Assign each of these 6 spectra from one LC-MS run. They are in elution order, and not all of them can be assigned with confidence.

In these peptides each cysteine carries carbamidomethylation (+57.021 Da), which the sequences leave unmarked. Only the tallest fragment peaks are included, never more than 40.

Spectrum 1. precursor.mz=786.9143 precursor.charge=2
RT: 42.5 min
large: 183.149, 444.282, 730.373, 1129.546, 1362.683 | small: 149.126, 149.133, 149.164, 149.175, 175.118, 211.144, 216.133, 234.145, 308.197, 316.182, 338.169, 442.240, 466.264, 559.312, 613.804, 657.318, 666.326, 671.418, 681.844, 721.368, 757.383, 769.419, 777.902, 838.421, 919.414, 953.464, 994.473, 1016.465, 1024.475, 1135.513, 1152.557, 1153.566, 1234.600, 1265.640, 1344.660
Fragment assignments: y13 2+ (730.37), y12 (1362.68), b10 (1129.55), a2 (183.15), y4 (444.28), b2 (211.14), y12 2+ (681.84), y13-H2O 2+ (721.37), y2 (234.15), precursor-H2O 2+ (777.90), b11 2+ (613.80), y12-H2O (1344.66), y5 (559.31), y2-H2O (216.13), b3 (308.20), y7 (838.42), y10 13C (1153.57), y11 (1265.64), y10 (1152.56), y10-NH3 (1135.51), y8 (953.46)
Candidate: IPPLQADKEDPISK + a sodium ion in place of a proton (+21.982 Da) (site open) 0.90

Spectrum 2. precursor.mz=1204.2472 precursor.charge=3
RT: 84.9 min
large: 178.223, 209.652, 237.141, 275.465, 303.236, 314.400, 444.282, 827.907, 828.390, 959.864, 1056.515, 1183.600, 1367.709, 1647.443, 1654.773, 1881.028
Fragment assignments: y16 (1654.77), b13 (1367.71), b11 (1183.60), y16 2+ (827.91)
Candidate: RLSLPNTAWGSPSPEAAGYPGAGAEDEQQQLAANR isolated at M+1 0.60; or another sequence or form 0.40

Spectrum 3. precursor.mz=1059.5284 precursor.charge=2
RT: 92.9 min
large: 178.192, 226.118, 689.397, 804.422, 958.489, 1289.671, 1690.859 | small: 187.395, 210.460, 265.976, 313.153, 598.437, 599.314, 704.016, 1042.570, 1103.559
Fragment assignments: y6 (689.40), internal-PQ (226.12), y12 (1289.67), y17 (1690.86), y7 (804.42), y19 2+ (958.49)
Candidate: AMPQSGTGVSVEAVDPVFQAK 0.90

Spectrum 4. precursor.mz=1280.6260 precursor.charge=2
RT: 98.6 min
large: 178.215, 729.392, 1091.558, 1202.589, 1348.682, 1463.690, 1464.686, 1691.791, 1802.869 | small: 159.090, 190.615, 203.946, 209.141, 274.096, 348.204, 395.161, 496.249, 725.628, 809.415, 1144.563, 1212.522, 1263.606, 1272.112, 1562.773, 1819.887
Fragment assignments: y9 (1091.56), y14 (1691.79), y12 13C (1464.69), y6 (729.39), y12 (1463.69), y15-NH3 (1802.87), y10-NH3 (1202.59), y11 (1348.68), y13 (1562.77), precursor-NH3 2+ (1272.11), y15 (1819.89), internal-HPL (348.20), W immonium (159.09)
Candidate: WSGPLSLQEVDEQPQHPLHVTY 0.90

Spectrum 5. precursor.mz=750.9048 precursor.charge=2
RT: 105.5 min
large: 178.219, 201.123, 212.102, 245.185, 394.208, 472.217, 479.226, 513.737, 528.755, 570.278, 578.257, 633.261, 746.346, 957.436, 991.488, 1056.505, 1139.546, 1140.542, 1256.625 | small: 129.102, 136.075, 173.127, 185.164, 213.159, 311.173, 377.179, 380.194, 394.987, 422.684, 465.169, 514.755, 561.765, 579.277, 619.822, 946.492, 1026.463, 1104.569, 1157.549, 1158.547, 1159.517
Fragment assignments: b11-H2O 2+ (570.28), b7 (746.35), b11-NH3 (1140.54), b11-H2O (1139.55), y2 (245.19), b5 (578.26), b9 2+ (479.23), b12 (1256.63), b10 2+ (528.76), internal-PN (212.10), b10 (1056.51), b9 (957.44), internal-VT (201.12), internal-PDHDPA (633.26), b11 13C (1158.55), b11 2+ (579.28), internal-VL-CO (185.16), b11 (1157.55), internal-PDHD (465.17), internal-VT-CO (173.13), b12-H2O 2+ (619.82), internal-VL (213.16), internal-PAPN (380.19)
Candidate: IPDHDPAPNVTVLL 0.90

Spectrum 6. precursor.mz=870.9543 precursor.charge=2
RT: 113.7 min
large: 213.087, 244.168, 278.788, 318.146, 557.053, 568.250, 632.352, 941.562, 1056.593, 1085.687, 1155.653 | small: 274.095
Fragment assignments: y9 (941.56), y11 (1155.65), y10 (1056.59), y6 (632.35), b3-H2O (318.15), y2 (244.17), b5-H2O (568.25), internal-DP (213.09)
Candidate: STFSYVDPVITSISPK 0.90

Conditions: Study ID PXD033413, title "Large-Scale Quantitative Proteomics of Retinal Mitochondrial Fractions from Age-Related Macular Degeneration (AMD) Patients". Sample source (organism): Homo sapiens. Sample details: material: retinal pigment epithelium, organelle-enriched fraction; clinical group: early AMD (Minnesota Grading System stage 2). For digestion, trypsin was used. Source instrument: Orbitrap Fusion Lumos.